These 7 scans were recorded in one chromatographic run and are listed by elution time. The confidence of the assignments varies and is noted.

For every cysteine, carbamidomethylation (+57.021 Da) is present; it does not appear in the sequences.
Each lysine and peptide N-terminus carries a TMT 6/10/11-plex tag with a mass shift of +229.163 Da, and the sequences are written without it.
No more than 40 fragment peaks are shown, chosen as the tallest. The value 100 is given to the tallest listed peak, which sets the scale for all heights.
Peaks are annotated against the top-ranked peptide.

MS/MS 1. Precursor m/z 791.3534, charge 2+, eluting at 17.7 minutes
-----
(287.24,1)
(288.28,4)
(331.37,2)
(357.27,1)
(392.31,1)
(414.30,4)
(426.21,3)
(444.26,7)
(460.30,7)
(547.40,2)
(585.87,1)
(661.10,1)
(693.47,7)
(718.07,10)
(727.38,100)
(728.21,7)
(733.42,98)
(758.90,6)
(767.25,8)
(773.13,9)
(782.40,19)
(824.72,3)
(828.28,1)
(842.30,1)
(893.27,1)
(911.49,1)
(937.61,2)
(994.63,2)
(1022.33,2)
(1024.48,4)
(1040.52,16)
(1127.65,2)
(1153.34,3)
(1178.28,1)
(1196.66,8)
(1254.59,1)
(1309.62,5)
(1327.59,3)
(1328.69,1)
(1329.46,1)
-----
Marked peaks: 288.28 y2; 357.27 y3-H3PO4; 444.26 y4-H3PO4; 460.30 b2; 767.25 b5; 782.40 p-H2O++; 911.49 b7; 937.61 y9-H3PO4; 1022.33 b8-H2O; 1024.48 y10-H3PO4; 1040.52 b8; 1127.65 b9; 1153.34 y11-H3PO4; 1196.66 b10-H3PO4; 1309.62 b11-H3PO4
Peptide: TESGYGSESS(ph)LR
Estimated confidence: 0.95
Elemental formula: C59[13C]4H102N16[15N]O28P
Error: +0.0 ppm
Intensity explained: 25%
Backbone bonds with an ion: 6 of 11
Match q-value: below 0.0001
Source protein: Ceramide transfer protein (CERT1, Q9Y5P4)
Location: 117-128

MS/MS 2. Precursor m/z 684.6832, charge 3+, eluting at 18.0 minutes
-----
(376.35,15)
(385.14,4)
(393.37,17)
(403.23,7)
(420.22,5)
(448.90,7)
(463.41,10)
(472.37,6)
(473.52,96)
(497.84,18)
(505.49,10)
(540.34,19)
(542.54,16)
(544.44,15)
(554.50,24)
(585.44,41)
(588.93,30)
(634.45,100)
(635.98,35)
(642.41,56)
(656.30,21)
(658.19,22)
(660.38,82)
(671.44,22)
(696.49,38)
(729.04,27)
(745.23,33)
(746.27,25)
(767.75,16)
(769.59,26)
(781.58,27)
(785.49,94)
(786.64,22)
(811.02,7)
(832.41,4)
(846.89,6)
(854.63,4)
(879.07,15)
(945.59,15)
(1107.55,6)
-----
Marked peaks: 376.35 y1; 393.37 y6++; 448.90 b6-H3PO4++; 473.52 y2 or y7++; 497.84 b6++; 505.49 b7-H3PO4++; 542.54 b3-H3PO4; 544.44 y3; 554.50 b7++; 585.44 b8-H3PO4++; 634.45 b8++; 642.41 y10++; 671.44 b4-H3PO4 or y5-NH3; 769.59 b4; 781.58 b12-H2O++; 785.49 y6; 786.64 y6 M+1; 945.59 y7; 1107.55 b7
Peptide: RS(ph)SEPQLCPGSAPK
Estimated confidence: 0.75
Other possibilities: RSS(ph)EPQLCPGSAPK (confidence 0.25)
Source protein: SH2 domain-containing protein 3C (SH2D3C, Q8N5H7)
Location: 445-458

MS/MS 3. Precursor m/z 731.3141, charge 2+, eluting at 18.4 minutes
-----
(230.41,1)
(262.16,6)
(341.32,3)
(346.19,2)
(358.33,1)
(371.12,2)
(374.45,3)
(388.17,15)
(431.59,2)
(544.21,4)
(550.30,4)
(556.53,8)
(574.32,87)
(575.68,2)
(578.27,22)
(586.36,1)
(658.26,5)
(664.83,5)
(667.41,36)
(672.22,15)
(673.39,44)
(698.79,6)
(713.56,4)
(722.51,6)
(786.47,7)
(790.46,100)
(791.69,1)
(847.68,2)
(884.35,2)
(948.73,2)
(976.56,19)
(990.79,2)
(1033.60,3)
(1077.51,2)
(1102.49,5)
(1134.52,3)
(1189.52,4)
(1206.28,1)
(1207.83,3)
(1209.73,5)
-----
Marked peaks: 262.16 y2; 374.45 b2; 388.17 y4-H3PO4; 550.30 a4; 574.32 y6-H3PO4; 578.27 b4; 672.22 y6; 722.51 p-H2O++; 786.47 y8-H3PO4; 790.46 b6; 847.68 b7; 884.35 y8; 976.56 b8; 1033.60 b9; 1077.51 y11-H3PO4; 1102.49 b10-H3PO4; 1189.52 b11-H3PO4
Peptide: GSGFPDGEGS(ph)SR
Estimated confidence: 0.90
Other possibilities: GSGFPDGEGSS(ph)R (confidence 0.10)
Elemental formula: C54[13C]4H90N16[15N]O25P
Error: +0.0 ppm
Intensity explained: 68%
Backbone bonds with an ion: 7 of 11
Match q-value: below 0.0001
Source protein: Leukosialin (SPN, P16150)
Location: 327-338

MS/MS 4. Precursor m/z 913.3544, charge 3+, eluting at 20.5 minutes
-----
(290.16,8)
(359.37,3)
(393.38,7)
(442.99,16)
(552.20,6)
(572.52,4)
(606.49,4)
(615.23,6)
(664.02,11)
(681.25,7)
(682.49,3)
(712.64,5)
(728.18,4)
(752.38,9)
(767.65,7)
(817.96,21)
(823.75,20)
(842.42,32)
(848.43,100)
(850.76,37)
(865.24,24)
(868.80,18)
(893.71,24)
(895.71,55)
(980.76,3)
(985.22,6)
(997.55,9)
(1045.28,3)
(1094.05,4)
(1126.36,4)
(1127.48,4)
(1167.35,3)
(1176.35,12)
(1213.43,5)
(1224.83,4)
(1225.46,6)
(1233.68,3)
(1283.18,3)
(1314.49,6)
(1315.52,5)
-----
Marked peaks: 290.16 y2; 393.38 b5-H3PO4++; 442.99 b6-H3PO4++; 552.20 y4; 606.49 b8-H3PO4++; 664.02 b9-H3PO4++; 681.25 y5; 752.38 y6; 865.24 b5-H2O; 980.76 b16-H3PO4++; 997.55 y9; 1045.28 b17-H3PO4++; 1126.36 y10; 1167.35 b18++; 1176.35 b19-H3PO4++; 1213.43 y11; 1224.83 b19++; 1233.68 b20-H3PO4++; 1314.49 y12; 1315.52 y12 M+1
Peptide: S(ph)RENSVCS(ph)DTSESSAAEFDDR
Estimated confidence: 0.50
Other possibilities: SRENS(ph)VCS(ph)DTSESSAAEFDDR (confidence 0.45); S(ph)RENS(ph)VCSDTSESSAAEFDDR (confidence 0.05)
Source protein: Unconventional prefoldin RPB5 interactor 1 (URI1, O94763)
Location: 414-434

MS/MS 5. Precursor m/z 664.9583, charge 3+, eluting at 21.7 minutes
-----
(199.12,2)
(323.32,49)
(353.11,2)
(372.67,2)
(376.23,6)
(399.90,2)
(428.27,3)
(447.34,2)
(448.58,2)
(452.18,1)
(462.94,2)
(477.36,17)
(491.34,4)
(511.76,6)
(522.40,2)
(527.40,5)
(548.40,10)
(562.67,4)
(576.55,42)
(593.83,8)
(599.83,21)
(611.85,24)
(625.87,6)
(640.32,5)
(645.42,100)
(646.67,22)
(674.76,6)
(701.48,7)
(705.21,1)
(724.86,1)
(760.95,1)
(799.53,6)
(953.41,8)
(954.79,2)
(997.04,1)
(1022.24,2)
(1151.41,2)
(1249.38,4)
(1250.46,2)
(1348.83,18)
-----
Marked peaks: 323.32 y4++; 376.23 y1; 428.27 b7-H3PO4++; 477.36 b7++; 491.34 y2; 548.40 y3; 576.55 b9-H3PO4++; 645.42 y4; 701.48 b5-H3PO4; 953.41 b7; 1151.41 b9-H3PO4; 1249.38 b9
Peptide: S(ph)GDETPGS(ph)EVPGDK
Estimated confidence: 0.75
Other possibilities: SGDET(ph)PGS(ph)EVPGDK (confidence 0.25)
Source protein: Heterogeneous nuclear ribonucleoprotein U-like protein 2 (HNRNPUL2, Q1KMD3)
Location: 161-174

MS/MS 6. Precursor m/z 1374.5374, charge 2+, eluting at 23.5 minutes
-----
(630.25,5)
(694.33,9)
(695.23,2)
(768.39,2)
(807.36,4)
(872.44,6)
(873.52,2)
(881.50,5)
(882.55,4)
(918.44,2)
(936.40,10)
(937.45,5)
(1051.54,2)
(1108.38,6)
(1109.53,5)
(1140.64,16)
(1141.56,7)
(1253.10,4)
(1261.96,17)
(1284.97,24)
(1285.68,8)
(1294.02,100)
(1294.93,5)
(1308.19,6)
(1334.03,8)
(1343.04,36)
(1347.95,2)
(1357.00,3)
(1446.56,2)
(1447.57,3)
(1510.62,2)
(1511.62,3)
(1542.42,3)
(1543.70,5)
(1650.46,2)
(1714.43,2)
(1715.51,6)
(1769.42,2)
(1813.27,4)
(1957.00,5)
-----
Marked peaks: 694.33 y5; 695.23 y5 M+1; 768.39 b5; 807.36 y6; 881.50 b6; 918.44 y7-H2O; 936.40 y7; 937.45 y7 M+1; 1051.54 y8; 1108.38 y9; 1109.53 y9 M+1; 1140.64 b9; 1141.56 b9 M+1; 1510.62 y13-H3PO4; 1957.00 b17-H3PO4
Peptide: SNSSYLGSDEM(ox)GS(ph)GDELPCDM(ox)R
Estimated confidence: 0.80
Other possibilities: SNSSYLGS(ph)DEM(ox)GSGDELPCDM(ox)R (confidence 0.05)
Source protein: Phosphatidylinositol 3,4,5-trisphosphate-dependent Rac exchanger 1 protein (PREX1, Q8TCU6)
Location: 1188-1209

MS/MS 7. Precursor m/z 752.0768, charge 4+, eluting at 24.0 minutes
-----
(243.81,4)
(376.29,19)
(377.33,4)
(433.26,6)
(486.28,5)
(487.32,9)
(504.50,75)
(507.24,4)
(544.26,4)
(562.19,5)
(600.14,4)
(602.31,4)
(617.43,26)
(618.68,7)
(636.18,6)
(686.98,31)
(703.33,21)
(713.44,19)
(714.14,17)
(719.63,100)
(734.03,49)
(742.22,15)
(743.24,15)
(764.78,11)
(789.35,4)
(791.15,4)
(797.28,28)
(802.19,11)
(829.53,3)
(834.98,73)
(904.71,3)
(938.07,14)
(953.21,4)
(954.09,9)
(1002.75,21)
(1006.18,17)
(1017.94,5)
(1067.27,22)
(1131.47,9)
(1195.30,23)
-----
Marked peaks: 376.29 y1; 377.33 y1 M+1; 486.28 y2-H2O; 487.32 y2-NH3; 504.50 y2; 617.43 y3; 789.35 y10++; 938.07 b12++; 953.21 b13-H3PO4++; 1002.75 y6 or b13++; 1017.94 b14-H3PO4++; 1067.27 b14++; 1195.30 b16++
Peptide: YQEDS(ph)DPERS(ph)DYEEQQLQK
Estimated confidence: 0.45
Other possibilities: Y(ph)QEDS(ph)DPERSDYEEQQLQK (confidence 0.15); YQEDS(ph)DPERSDY(ph)EEQQLQK (confidence 0.15); Y(ph)QEDSDPERS(ph)DYEEQQLQK (confidence 0.10); none of these (confidence 0.15)

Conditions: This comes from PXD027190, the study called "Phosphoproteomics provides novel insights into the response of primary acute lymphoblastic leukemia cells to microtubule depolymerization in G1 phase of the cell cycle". The sample is from Homo sapiens. Recorded for this sample: strain: ALL-5 primary acute lymphoblastic leukemia cells; material: cells (G1 phase, elutriated); health: acute lymphoblastic leukemia; medium: Iscove's Modified Dulbecco's Medium with supplements; extract: phosphopeptide enriched (TiO2 and Fe-NTA). The protease used was trypsin. Analysis was carried out on Orbitrap Fusion Lumos. Fragment tolerance: 0.5 m/z.